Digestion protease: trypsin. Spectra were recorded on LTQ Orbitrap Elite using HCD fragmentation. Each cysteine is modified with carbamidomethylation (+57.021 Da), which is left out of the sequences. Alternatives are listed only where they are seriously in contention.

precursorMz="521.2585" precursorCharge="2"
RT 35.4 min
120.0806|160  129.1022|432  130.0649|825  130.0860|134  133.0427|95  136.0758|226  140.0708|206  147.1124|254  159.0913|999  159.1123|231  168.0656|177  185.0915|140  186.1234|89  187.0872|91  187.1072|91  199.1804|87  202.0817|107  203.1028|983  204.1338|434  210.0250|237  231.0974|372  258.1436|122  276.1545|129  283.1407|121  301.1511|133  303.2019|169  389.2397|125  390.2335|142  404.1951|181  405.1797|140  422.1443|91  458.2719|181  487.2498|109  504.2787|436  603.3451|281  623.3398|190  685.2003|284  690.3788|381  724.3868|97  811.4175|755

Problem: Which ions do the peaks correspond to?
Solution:
| m/z | ion |
|---|---|
| 147.1124 | y1 +K |
| 276.1545 | y2 +E |
| 389.2397 | y3 +L |
| 623.3398 | y5 +SF |
| 724.3868 | y6 +T |
| 811.4175 | y7 +S |
| 231.0974 | b2 +TE |
| 129.1022 | y1-18 |
| 130.0860 | y1-17 |
| 258.1436 | y2-18 |
| 203.1028 | a2 |
| 120.0806 | F immonium |

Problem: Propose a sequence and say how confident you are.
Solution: TESTSFLEK [almost certain, 99%]